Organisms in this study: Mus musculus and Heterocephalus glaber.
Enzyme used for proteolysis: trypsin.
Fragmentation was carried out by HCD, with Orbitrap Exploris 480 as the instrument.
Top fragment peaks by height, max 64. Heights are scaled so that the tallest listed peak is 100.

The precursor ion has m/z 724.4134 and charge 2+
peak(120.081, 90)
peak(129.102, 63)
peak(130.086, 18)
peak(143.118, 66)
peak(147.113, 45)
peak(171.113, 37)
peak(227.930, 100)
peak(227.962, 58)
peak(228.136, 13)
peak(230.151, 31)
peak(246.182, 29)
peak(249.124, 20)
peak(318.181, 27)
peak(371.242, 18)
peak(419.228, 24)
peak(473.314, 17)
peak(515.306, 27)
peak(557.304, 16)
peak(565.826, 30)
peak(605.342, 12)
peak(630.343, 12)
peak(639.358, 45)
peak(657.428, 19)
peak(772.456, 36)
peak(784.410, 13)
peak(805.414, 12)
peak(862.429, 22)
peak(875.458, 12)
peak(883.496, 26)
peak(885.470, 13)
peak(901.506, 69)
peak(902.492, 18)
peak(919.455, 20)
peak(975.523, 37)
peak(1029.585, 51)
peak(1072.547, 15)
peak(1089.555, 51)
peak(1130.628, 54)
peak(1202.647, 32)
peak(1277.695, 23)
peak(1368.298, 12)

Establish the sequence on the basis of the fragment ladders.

The precursor ion (m/z 724.4134, charge 2+) has a neutral mass of 1446.812 Da.

y series read C-terminus first; origin at water plus a proton (19.018):
y1 147.113: +128.095 = K
y2 246.182: +99.069 = V
y4 473.314: +227.132 = a gap consistent with A + R, or L/I + N, or Q + V
y6 657.428: +184.114 = a gap consistent with A + L/I
y7 772.456: +115.028 = D
y8 901.506: +129.050 = E
y9 1029.585: +128.079 = K
y10 1130.628: +101.043 = T
y11 1277.695: +147.067 = F
Gap between the last y ion and the whole peptide (MH+): 170.12 = a gap consistent with A + V, or G + L/I

b fragments, read from the N-terminus, starting with one proton (1.007):
b2 171.113: +170.106 = a gap consistent with A + V, or G + L/I
b3 318.181: +147.068 = F
b4 419.228: +101.047 = T
b? 862.429: +443.201 = a gap that this step does not resolve
b? 975.523: +113.094 = L/I
b? 1089.555: +114.032 = N
b? 1202.647: +113.092 = L/I
Interval from the last b ion to the full peptide (MH+ less H2O): 227.16 = a gap consistent with K + V

Across the two ladders, b 862.429 to the complement of y 657.428: 71.03 = A

Sequence with mass gaps: [170.106]FTKEDALNLVK. Mass does not tell L from I, so L stands for either.

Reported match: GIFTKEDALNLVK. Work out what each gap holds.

- GI: calculated 170.106, observed 170.106
Total: 1446.808 Da calculated, 1446.812 Da from the precursor.

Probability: 99%
What each peak is:
120.081 imm. F
901.506 y8
143.118 a2
129.102 y1-H2O
1130.628 y10
1029.585 y9
1089.555 b10
639.358 y11++
147.113 y1
975.523 b9
171.113 b2
772.456 y7
1202.647 b11
230.151 int. TK
565.826 y10++
246.182 y2
515.306 y9++
318.181 b3
883.496 y8-H2O
419.228 b4
1277.695 y11
862.429 b8
249.124 int. FT
657.428 y6
130.086 y1-NH3
473.314 y4
557.304 y10-NH3++
1072.547 b10-NH3
228.136 int. LN
630.343 y11-H2O++